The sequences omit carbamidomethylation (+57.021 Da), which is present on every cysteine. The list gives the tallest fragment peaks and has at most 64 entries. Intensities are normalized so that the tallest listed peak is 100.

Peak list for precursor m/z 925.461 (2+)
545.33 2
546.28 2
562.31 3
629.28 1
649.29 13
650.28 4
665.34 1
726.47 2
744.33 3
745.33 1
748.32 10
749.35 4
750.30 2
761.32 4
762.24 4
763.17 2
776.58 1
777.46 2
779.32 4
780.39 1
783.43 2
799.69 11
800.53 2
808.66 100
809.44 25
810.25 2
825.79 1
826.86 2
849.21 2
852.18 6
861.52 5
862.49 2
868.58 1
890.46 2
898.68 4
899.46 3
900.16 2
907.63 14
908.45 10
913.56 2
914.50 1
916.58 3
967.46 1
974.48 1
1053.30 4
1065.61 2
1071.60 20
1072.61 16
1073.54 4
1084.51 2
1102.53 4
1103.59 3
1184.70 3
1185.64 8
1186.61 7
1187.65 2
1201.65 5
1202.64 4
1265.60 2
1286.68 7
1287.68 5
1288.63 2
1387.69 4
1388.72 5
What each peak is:
562.31  y5
649.29  y6
650.28  y6 isotope
748.32  y7
749.35  y7 isotope
761.32  b7-H2O
779.32  b7
780.39  b7 isotope
799.69  y15-H2O++
808.66  y15++
861.52  y8
862.49  y8 isotope
916.58  precursor-H2O++
1071.60  y10
1072.61  y10 isotope
1102.53  b10
1103.59  b10 isotope
1184.70  b11-NH3
1185.64  y11
1186.61  y11 isotope
1201.65  b11
1202.64  b11 isotope
1286.68  y12
1287.68  y12 isotope
1288.63  b12
1387.69  y13
Peptide matches:
  FSPMTTNPIIVSGGWDK (confidence 0.99)
Mods: none
Molecular formula: C84H128N20O25S
Theoretical neutral mass: 1848.9080 Da
Explained intensity: 67%
Bond coverage: 9 of 16
Order not fixed by the main ion series: F1-S2, P3-M4, P8-I9, G13-K17

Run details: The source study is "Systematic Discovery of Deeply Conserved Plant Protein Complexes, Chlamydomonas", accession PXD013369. The sample was sourced from Chlamydomonas reinhardtii. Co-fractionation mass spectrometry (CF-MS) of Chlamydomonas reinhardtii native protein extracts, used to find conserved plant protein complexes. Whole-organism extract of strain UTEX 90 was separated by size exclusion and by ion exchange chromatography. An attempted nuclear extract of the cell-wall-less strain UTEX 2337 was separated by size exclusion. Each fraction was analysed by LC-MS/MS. The sample: run type: fraction series; strain: UTEX 2337 (cell wall-less); material: whole cells; extract: nuclear extract (CelLytic PN kit); method: size exclusion fractionation (BioSep-SEC-s4000), Orbitrap Fusion; fraction: 14. For digestion, trypsin was used. Fragment tolerance: 0.5 m/z.